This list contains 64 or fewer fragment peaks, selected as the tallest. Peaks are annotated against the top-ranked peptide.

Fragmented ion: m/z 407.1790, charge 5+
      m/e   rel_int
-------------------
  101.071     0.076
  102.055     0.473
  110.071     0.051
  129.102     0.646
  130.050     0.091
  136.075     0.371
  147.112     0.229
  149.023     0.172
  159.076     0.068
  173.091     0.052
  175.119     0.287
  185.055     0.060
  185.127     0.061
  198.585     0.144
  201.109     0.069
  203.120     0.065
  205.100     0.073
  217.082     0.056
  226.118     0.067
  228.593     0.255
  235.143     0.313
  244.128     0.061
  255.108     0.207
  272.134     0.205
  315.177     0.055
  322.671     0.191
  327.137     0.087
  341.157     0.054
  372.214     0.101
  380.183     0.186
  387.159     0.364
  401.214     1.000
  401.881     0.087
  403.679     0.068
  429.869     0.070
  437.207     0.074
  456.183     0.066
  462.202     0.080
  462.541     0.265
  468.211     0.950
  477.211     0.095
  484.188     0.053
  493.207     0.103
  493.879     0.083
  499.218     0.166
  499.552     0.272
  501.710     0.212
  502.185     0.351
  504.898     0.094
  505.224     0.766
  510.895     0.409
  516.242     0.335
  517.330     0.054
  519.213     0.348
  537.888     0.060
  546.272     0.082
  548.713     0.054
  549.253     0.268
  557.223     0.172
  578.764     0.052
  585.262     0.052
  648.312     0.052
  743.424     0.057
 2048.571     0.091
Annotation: imm Q (101.071) | imm E (102.055) | y1 (175.119) | y3^2 (201.109) | internal-DK (244.128) | b2-17 (255.108) | b2 (272.134) | y5^2 (322.671) | y6^2 (380.183) | b3 (387.159) | y3 (401.214) | y10^3 (429.869) | y7^2 (437.207) | y11^3 (468.211) | b4-18 (484.188) | y8-17^2 (493.207) | y4-17 (499.218) | b4 (502.185) | y12^3 (510.895) | y4 (516.242)
Potential peptides: {"DRDN(deam)QDREENDKDPER": "90%", "DRDNQ(deam)DREENDKDPER": "5%"}
The doubt is over which residue is modified.
Mods: deamidation on N4
Formula: C77H122N28O37
Precursor error: +3.0 ppm
Species: Homo sapiens

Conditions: The sample was taken from Homo sapiens. Conditions of this sample: material: prostate tissue (FFPE radical prostatectomy); extract: whole cell protein extract, SAX fractionated; method: Super-SILAC spike-in reference, Q Exactive. Protease used: trypsin. Fragmentation by HCD.